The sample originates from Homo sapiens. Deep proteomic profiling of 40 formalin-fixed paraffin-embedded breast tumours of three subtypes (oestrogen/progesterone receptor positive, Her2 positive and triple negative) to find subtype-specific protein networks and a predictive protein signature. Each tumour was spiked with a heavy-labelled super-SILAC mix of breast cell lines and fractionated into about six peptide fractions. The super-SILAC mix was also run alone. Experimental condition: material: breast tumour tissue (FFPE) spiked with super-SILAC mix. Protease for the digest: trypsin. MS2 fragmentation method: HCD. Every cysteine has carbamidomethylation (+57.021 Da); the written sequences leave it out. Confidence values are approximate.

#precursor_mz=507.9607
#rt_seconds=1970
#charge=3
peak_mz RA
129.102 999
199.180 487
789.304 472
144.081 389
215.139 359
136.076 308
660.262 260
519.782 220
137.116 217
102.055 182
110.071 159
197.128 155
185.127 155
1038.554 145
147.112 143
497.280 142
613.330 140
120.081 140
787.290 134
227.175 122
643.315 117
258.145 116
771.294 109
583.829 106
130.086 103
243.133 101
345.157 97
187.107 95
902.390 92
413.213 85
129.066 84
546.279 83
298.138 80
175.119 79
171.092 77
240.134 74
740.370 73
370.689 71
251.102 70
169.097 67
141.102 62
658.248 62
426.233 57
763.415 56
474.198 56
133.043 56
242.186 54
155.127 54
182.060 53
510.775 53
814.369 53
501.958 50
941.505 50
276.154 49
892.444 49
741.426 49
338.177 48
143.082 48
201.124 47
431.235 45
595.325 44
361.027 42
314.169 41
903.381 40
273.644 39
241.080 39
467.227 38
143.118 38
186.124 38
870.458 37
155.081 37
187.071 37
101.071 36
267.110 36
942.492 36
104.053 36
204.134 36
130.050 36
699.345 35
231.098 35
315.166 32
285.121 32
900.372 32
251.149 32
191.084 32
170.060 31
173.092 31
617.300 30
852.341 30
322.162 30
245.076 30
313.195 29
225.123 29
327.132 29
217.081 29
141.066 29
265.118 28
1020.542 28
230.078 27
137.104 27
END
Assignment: EIIKPAEKSLHEK
Certainty: 99%
Formula: C68H116N18O21
Calculated mass: 1520.8562 Da
Error: +2.6 ppm
Intensity explained: 36%
Cleavages seen: 10 of 12
Protein: Periostin (POSTN, Q15063)
Protein positions: 490-502
Taxon: Homo sapiens
Observed mass: 1520.860 Da
Residues whose order the peaks leave open: E1-I2, S9-L10
Peak identities: 129.102: y(1)-H2O | 215.139: a(2) | 519.782: y(9)²⁺ | 102.055: a(1) | 110.071: Imm-H | 1038.554: y(9) | 147.112: y(1) | 613.330: y(5) | 258.145: y(2)-H2O | 583.829: y(10)²⁺ | 130.086: y(1)-NH3 | 243.133: b(2) | 413.213: y(3) | 298.138: internal PAE | 426.233: internal KPAE | 510.775: y(9)-H2O²⁺ | 501.958: precursor-H2O³⁺ | 941.505: y(8) | 276.154: y(2) | 741.426: y(6) | 595.325: y(5)-H2O | 467.227: internal SLHE | 870.458: y(7) | 225.123: b(2)-H2O | 1020.542: y(9)-H2O